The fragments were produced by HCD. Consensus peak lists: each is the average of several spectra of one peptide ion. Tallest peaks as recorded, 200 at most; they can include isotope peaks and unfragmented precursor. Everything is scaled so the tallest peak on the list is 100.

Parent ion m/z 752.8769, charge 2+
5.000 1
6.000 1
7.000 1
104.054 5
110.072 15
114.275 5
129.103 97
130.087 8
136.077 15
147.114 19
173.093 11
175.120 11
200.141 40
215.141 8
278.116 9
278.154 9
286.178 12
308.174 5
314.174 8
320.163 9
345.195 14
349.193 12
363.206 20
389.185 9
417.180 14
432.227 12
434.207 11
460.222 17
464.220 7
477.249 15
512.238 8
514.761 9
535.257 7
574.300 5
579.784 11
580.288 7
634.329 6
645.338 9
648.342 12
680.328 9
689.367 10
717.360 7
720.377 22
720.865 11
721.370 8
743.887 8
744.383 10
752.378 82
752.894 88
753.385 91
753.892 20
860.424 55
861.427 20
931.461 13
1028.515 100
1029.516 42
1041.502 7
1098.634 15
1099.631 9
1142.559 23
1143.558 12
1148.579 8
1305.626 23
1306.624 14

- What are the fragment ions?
    104.05 imm M
  129.10 y1-H2O
  130.09 y1-NH3
  136.08 imm Y
  147.11 y1
  200.14 b2
  278.12 internal YN
  278.15 y2
  345.20 b3-H2O
  349.19 y3
  363.21 b3
  460.22 b4-NH3
  464.22 y4
  477.25 b4
  512.24 internal PDLAD
  514.76 y10(2+)
  535.26 y5
  574.30 b5
  645.34 b6
  648.34 y6
  717.36 y13(2+)
  860.42 y8
  861.43 y8+i
  931.46 y9
  1028.52 y10
  1029.52 y10+i
  1142.56 y11
  1143.56 y11+i
  1305.63 y12
  1306.62 y12+i

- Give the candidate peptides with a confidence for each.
  AKYNPAPDLADAMK
Estimated probability: 0.99
Also possible: n/a

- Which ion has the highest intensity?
  The ion y10 accounts for m/z 1028.515: the last 10 residues (PAPDLADAMK), charge 1+.